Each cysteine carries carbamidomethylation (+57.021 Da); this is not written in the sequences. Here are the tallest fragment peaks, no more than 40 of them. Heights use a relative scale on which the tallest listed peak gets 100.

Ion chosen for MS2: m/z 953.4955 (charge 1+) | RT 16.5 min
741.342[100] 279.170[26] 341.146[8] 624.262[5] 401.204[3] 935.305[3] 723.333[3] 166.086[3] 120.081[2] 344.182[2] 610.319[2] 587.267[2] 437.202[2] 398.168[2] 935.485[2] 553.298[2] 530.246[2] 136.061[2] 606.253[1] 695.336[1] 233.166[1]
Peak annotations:
ion	m/z
int PGGE	341.146
y3	344.182
int PGGEG	398.168
y4	401.204
y5	530.246
b6	553.298
y6	587.267
b7	610.319
y8-H2O	723.333
y8	741.342
p-H2O	935.485
Candidate: LVPGGEGPEV
How sure: confident
Alternative assignments: none
Mods: none; Formula: C42H68N10O15; Theoretical neutral mass: 952.4866 Da; Share of listed intensity explained: 74%; Cleavages seen: 5 of 9; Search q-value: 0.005; Protein match: U6 snRNA-associated Sm-like protein LSm5 (LSM5, Q9Y4Y9); Taxon: Homo sapiens; Precursor neutral mass: 952.488 Da; Stretches of unproven order: L1-V2, P3-G4, P8-V10

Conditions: Sample organism: Homo sapiens. Recorded for this sample: strain: A375; material: melanoma cells; extract: MHC class I immunopeptides (mild acid elution); method: Orbitrap Astral, data dependent acquisition. A protease was not used on the sample before the peptides were measured. Fragmentation mode: HCD.